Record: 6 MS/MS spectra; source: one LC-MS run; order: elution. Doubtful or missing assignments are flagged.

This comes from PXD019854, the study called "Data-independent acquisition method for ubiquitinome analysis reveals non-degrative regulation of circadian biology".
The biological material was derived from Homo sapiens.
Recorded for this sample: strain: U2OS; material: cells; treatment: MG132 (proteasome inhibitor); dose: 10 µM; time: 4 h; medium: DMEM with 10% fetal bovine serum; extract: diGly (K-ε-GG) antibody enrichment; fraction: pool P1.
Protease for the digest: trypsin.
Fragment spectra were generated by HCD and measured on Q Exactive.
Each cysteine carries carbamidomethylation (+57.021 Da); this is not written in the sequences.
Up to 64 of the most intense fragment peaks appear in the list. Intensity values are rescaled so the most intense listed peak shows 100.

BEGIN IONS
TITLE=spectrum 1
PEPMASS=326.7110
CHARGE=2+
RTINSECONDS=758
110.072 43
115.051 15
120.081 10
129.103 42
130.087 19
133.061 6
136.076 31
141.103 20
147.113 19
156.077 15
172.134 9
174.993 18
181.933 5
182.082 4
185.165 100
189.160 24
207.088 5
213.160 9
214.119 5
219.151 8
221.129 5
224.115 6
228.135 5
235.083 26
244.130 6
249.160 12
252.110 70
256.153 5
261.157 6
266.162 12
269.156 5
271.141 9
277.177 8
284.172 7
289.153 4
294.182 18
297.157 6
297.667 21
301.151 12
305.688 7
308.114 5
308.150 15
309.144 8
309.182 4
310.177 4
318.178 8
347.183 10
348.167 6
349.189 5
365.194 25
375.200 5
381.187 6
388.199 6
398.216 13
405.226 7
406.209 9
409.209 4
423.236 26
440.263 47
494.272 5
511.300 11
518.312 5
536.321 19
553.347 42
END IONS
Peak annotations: no ion series assigned
Proposed peptide: not identified

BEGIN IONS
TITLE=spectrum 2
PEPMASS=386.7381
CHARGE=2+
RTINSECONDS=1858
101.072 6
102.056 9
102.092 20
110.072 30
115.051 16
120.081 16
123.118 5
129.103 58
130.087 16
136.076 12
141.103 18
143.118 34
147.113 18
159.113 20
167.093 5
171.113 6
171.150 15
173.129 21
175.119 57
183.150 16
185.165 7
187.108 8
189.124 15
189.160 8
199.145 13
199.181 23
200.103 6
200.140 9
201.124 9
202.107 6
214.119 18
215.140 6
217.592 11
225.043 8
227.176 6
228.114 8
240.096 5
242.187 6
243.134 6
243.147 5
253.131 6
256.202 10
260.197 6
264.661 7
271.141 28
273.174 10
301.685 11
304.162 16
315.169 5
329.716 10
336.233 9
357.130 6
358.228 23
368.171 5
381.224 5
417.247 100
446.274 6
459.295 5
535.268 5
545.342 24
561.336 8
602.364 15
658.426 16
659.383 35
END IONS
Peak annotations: no ion series assigned
Proposed peptide: no confident match

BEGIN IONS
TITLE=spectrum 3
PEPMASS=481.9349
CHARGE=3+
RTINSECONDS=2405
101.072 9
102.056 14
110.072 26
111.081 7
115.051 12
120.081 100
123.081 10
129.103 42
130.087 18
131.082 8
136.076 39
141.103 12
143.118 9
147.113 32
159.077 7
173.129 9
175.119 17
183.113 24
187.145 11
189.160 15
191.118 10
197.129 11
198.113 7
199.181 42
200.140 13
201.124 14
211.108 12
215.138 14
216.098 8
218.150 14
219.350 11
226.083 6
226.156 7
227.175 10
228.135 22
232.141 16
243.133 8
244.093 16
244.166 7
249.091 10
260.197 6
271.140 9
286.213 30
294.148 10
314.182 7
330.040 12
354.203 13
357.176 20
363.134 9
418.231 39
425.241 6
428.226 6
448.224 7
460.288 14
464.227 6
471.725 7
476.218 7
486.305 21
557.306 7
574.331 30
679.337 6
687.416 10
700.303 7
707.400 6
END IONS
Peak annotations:
| m/z | ion |
|---|---|
| 147.113 | y1 +K |
| 218.150 | y2 +A |
| 460.288 | y3 +K[GG] |
| 574.331 | y4 +N |
| 687.416 | y5 +L |
| 228.135 | b2 +LN |
| 357.176 | b3 +E |
| 129.103 | y1-H2O |
| 130.087 | y1-NH3 |
| 201.124 | y2-NH3 |
| 557.306 | y4-NH3 |
| 211.108 | b2-NH3 |
| 200.140 | a2 |
| 428.226 | NK[GG]A internal |
| 102.056 | Imm-E |
Proposed peptide: LNEIEGTLNK[GG]AK - 0.90

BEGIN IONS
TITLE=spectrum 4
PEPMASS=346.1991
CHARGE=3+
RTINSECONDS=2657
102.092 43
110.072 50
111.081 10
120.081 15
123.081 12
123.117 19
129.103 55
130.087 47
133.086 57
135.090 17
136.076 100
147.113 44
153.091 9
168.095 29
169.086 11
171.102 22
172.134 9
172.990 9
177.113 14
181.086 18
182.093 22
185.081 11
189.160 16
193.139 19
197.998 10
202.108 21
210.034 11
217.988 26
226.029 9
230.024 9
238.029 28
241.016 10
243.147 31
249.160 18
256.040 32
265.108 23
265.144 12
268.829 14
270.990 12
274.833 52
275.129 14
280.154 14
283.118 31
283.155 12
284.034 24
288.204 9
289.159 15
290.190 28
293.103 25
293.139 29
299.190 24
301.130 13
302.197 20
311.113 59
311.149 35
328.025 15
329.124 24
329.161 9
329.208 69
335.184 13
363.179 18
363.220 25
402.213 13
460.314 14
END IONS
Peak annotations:
| m/z | ion |
|---|---|
| 147.113 | y1 +K |
| 460.314 | y4 +VLT |
| 299.190 | y5 2+ +H |
| 129.103 | y1-H2O |
| 130.087 | y1-NH3 |
| 290.190 | y5-H2O 2+ |
| 249.160 | a2 |
| 110.072 | Imm-H |
| 136.076 | Imm-Y |
Proposed peptide: YLYHVLTK - 0.45

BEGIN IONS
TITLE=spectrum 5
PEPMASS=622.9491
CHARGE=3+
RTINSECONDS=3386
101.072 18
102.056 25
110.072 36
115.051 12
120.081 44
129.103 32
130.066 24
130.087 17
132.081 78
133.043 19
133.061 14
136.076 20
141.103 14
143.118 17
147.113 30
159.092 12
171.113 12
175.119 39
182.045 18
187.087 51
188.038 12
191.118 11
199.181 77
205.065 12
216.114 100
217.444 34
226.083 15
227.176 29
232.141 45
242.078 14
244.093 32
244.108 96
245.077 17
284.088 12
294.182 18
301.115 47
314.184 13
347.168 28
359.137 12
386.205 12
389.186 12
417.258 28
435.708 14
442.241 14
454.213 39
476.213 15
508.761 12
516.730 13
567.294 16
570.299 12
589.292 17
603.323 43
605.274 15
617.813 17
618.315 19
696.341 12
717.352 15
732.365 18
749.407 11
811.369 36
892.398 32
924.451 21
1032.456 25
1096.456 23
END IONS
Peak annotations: no ion series assigned
Proposed peptide: unknown

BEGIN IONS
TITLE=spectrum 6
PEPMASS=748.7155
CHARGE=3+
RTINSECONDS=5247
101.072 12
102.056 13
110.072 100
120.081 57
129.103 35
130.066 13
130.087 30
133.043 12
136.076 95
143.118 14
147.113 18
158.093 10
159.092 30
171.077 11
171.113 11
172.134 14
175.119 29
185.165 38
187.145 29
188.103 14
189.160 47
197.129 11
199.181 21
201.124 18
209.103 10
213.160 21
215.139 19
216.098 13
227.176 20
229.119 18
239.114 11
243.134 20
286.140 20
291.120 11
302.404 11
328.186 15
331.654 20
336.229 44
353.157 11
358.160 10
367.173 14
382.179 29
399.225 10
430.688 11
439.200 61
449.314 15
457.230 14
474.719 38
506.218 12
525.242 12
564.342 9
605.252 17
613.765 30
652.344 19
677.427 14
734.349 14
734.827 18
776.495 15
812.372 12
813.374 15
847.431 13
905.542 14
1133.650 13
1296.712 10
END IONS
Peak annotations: no ion series assigned
Proposed peptide: unknown